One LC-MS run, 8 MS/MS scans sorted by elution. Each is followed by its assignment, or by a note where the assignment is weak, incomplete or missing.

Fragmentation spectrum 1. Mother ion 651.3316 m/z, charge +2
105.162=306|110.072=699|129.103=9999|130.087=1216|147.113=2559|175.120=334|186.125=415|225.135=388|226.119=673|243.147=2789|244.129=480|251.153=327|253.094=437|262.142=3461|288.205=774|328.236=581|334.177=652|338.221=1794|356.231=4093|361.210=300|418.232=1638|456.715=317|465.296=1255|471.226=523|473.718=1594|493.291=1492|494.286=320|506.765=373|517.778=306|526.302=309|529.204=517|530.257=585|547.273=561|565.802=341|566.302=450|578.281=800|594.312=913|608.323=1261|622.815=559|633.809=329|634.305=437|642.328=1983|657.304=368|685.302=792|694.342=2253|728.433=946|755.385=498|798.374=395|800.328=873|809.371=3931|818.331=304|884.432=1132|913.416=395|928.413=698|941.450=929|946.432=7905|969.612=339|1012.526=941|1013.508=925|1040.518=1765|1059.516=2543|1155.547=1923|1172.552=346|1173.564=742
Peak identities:
y1: 147.113
y2: 262.142
y3: 361.210
y4: 418.232
y5: 547.273
y6: 694.342
y7: 809.371
y8: 946.432
y8²⁺: 473.718
y9: 1059.516
y9²⁺: 530.257
y10²⁺: 594.312
y11²⁺: 622.815
b3: 243.147
b4: 356.231
b5: 493.291
b6: 608.323
b7: 755.385
b8: 884.432
b9: 941.450
b9²⁺: 471.226
b10: 1040.518
b11: 1155.547
b11²⁺: 578.281
y1-H2O: 129.103
y1-NH3: 130.087
y2-H2O: 244.129
y8-H2O: 928.413
b3-H2O: 225.135
b3-NH3: 226.119
b4-H2O: 338.221
a4: 328.236
a5: 465.296
a10: 1012.526
precursor-H2O²⁺: 642.328
internal-GK: 186.125
internal-IH: 251.153
internal-HD: 253.094
internal-HDFE: 529.204
immonium H: 110.072
Ranking: {"GGKIHDFEGVDK": "high"}
Calculated mass: 1300.6412 Da | Cleavages seen: 11 of 11 | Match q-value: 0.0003 | From protein: L-threonine dehydrogenase (C3Y92_00550, A0A4P6HFU0) | Termini: one end was not made by the enzyme

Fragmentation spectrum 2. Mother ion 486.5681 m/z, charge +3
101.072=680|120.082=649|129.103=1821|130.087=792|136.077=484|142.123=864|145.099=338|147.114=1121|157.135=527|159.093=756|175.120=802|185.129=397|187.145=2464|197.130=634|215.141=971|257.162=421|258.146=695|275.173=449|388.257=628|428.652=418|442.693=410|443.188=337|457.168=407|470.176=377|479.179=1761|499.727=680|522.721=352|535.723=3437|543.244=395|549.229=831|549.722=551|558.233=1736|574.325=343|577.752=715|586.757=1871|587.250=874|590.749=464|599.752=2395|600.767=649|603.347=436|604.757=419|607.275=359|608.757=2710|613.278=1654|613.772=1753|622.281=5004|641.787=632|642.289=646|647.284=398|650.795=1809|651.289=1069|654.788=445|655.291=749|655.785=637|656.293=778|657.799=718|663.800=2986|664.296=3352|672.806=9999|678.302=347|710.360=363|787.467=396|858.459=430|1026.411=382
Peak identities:
y1: 147.114
y2: 275.173
y3: 388.257
y5: 574.325
y9²⁺: 499.727
y10²⁺: 543.244
y11²⁺: 586.757
y12²⁺: 622.281
y13²⁺: 672.806
b2: 215.141
y1-H2O: 129.103
y1-NH3: 130.087
y2-H2O: 257.162
y2-NH3: 258.146
y11-H2O²⁺: 577.752
y12-H2O²⁺: 613.278
y12-NH3²⁺: 613.772
y13-H2O²⁺: 663.800
y13-NH3²⁺: 664.296
b2-H2O: 197.130
a2: 187.145
immonium Q: 101.072
Ranking: {"ITASSGLSEADIQK plus a calcium ion in place of two protons (+37.947 Da), site not determined": "fairly high"}
From protein: Chaperone protein DnaK (dnaK, A0A4P6HJ80)

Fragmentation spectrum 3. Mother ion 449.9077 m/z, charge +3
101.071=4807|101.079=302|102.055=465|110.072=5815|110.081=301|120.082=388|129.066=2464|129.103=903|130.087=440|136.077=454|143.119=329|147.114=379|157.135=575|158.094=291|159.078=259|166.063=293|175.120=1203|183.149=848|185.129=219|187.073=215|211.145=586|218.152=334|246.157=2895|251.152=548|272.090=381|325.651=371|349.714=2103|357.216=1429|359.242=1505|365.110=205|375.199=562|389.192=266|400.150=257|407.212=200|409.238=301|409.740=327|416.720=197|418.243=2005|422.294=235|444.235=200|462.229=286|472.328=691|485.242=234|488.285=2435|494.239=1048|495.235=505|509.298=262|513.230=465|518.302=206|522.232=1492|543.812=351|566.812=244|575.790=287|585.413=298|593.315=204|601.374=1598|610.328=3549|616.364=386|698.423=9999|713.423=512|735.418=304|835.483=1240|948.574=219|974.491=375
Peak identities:
y1: 175.120
y2: 246.157
y3: 375.199
y4: 488.285
y5: 601.374
y6: 698.423
y6²⁺: 349.714
y7: 835.483
y7²⁺: 418.243
y8: 948.574
y9²⁺: 509.298
y11²⁺: 610.328
b2: 129.066
b5: 400.150
b6: 513.230
b7²⁺: 325.651
y1-NH3: 158.094
y7-H2O²⁺: 409.238
y10-H2O²⁺: 543.812
a2: 101.071
a6: 485.242
precursor-NH3³⁺: 444.235
internal-AD-CO: 159.078
internal-PL-CO: 183.149
internal-AD: 187.073
internal-PL: 211.145
internal-IH: 251.152
internal-DSS(-18.01): 272.090
immonium E: 102.055
immonium H: 110.072
Ranking: {"GADSS(-18.01)IHPLLEAR": "very low", "GAD(-18.01)SSIHPLLEAR": "very low", "GADS(-18.01)SIHPLLEAR": "very low"}
From protein: ATP synthase gamma chain (atpG, A0A4P6HS73)

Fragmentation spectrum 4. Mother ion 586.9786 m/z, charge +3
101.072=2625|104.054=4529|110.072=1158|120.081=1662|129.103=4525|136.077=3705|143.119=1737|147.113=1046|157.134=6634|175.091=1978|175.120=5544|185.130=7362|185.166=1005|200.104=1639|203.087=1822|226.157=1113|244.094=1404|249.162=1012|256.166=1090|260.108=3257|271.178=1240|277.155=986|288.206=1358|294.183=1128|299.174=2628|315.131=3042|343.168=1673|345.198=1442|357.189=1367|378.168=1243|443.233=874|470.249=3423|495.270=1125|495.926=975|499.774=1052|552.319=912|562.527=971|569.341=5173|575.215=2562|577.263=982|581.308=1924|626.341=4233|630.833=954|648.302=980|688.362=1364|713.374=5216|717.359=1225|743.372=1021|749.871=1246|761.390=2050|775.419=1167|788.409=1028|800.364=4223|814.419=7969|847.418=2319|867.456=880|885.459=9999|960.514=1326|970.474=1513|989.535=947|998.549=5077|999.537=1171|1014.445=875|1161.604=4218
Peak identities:
y1: 175.120
y4: 470.249
y6: 626.341
y7: 713.374
y7²⁺: 357.189
y8: 814.419
y9: 885.459
y9²⁺: 443.233
y10: 998.549
y10²⁺: 499.774
y11: 1161.604
y11²⁺: 581.308
y12²⁺: 630.833
y13²⁺: 688.362
b2: 185.130
b3: 256.166
b7: 761.390
y9-H2O: 867.456
b7-H2O: 743.372
a2: 157.134
internal-AQ: 200.104
internal-QN(+0.98): 244.094
internal-YL-CO: 249.162
internal-YL: 277.155
internal-AQN(+0.98): 315.131
internal-N(+0.98)VY: 378.168
immonium Q: 101.072
immonium H: 110.072
immonium Y: 136.077
Ranking: {"LAAQN(+0.98)VYLATSGVGHTR": "fairly high"}
Calculated mass: 1757.9060 Da | Cleavages seen: 12 of 16 | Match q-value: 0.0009 | From protein: Glutamine--fructose-6-phosphate aminotransferase [isomerizing] (glmS, A0A4P6HLN2)

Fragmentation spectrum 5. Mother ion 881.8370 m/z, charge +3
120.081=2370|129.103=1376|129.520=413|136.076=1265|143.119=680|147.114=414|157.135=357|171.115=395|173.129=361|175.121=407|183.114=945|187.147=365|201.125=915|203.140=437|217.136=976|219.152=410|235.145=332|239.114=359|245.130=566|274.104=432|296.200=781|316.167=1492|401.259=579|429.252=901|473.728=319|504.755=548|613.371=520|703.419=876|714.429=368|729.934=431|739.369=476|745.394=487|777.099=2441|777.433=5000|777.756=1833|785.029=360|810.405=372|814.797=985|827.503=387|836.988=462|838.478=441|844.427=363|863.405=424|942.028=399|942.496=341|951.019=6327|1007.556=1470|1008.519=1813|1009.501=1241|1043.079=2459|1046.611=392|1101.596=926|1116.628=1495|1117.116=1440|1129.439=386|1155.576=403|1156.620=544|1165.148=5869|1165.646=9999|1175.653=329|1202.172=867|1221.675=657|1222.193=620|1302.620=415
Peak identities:
y1: 147.114
y14²⁺: 729.934
y18²⁺: 951.019
y19²⁺: 1007.556
y20²⁺: 1043.079
y21²⁺: 1116.628
y22²⁺: 1165.148
y22³⁺: 777.099
y23²⁺: 1221.675
y23³⁺: 814.797
b2: 201.125
y1-H2O: 129.103
y18-H2O²⁺: 942.028
y18-NH3²⁺: 942.496
y22-NH3²⁺: 1156.620
b2-H2O: 183.114
b3-H2O: 296.200
b22-H2O²⁺: 1175.653
a2: 173.129
internal-PFA: 316.167
internal-LPFA: 429.252
immonium F: 120.081
y22³⁺ iso1: 777.433
y22²⁺ iso1: 1165.646
Ranking: {"VTLPFALPESEPARPVREPAPLAGK isolated at M+1": "fairly high"}
Calculated mass: 2641.4592 Da | Cleavages seen: 8 of 24 | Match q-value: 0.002 | From protein: histidine kinase (C3Y92_18910, A0A4P6HQV4)

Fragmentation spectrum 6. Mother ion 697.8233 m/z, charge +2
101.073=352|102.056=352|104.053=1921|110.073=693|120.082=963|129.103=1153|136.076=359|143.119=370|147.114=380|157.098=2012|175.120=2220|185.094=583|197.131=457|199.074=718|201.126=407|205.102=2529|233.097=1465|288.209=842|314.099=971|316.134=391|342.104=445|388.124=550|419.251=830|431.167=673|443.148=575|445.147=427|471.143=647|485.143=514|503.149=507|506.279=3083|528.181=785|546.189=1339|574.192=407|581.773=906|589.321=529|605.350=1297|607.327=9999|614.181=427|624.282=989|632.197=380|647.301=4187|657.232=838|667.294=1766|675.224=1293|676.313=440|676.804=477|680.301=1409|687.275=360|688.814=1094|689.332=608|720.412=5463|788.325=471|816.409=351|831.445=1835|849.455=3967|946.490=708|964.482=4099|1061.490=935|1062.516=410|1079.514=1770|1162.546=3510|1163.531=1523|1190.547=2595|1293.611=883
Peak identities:
y1: 175.120
y2: 288.209
y3: 419.251
y4: 506.279
y5: 607.327
y6: 720.412
y7: 849.455
y8: 964.482
y9: 1079.514
y10: 1162.546
y10²⁺: 581.773
y11²⁺: 647.301
b2: 233.097
b3: 316.134
b4: 431.167
b5: 546.189
b7: 788.325
y5-H2O: 589.321
y7-H2O: 831.445
y9-H2O: 1061.490
b5-H2O: 528.181
a2: 205.102
precursor-H2O²⁺: 688.814
internal-T(-18.01)D: 199.074
internal-T(-18.01)DD: 314.099
immonium E: 102.056
immonium M: 104.053
Ranking: {"TMT(-18.01)DDEITSMLR": "fairly high", "TMTD(-18.01)DEITSMLR": "very low"}
Calculated mass: 1393.6218 Da | Cleavages seen: 11 of 11 | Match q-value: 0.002 | From protein: Transcriptional regulator (C3Y92_16145, A0A4P6HN57)

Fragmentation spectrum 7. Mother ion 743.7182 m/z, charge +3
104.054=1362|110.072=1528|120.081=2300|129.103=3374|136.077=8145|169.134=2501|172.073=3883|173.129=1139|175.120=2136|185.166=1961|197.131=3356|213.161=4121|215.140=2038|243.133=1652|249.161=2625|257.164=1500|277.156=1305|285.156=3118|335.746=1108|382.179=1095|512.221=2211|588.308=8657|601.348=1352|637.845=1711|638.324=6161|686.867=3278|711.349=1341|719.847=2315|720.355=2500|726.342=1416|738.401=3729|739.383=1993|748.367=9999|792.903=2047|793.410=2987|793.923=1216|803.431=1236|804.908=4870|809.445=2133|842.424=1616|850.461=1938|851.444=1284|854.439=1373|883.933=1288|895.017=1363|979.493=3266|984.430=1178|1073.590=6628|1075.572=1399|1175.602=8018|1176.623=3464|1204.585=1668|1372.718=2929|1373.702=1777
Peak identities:
y1: 175.120
y9: 1073.590
y12: 1372.718
y12²⁺: 686.867
y14²⁺: 792.903
b2: 172.073
b3: 285.156
a3: 257.164
internal-PDPAM: 512.221
immonium M: 104.054
immonium H: 110.072
immonium F: 120.081
immonium Y: 136.077
y14²⁺ iso1: 793.410
Ranking: {"GNIYPVPDPAMPFLGVHFTR isolated at M+1": "fairly high"}
Calculated mass: 2227.1248 Da | Cleavages seen: 6 of 19 | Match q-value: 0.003 | From protein: L-2-hydroxyglutarate oxidase (C3Y92_00675, A0A4P6HFA4)

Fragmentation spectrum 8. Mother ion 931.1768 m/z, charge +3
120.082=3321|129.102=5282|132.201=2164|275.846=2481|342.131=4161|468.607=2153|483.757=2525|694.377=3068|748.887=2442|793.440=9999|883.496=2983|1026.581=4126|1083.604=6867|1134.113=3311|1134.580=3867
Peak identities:
y10: 1026.581
y11: 1083.604
b6: 694.377
b7: 793.440
b10: 1134.580
y1-H2O: 129.102
internal-PED: 342.131
immonium F: 120.082
Ranking: {"HVNMVLVPEDLFALEGPGGVLDVLEK isolated at M+1": "low"}

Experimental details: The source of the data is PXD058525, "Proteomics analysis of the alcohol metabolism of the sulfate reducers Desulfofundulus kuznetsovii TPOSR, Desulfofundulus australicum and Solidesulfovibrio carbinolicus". Experimental condition: material: cells; genotype: wild type; treatment: electron donor: methanol; dose: 20 mM; medium: sulfate basal medium with cobalt and vitamin B12; time: mid-exponential phase. Cleavage enzyme: trypsin. Precursors were fragmented using HCD; instrument: Orbitrap Exploris 480.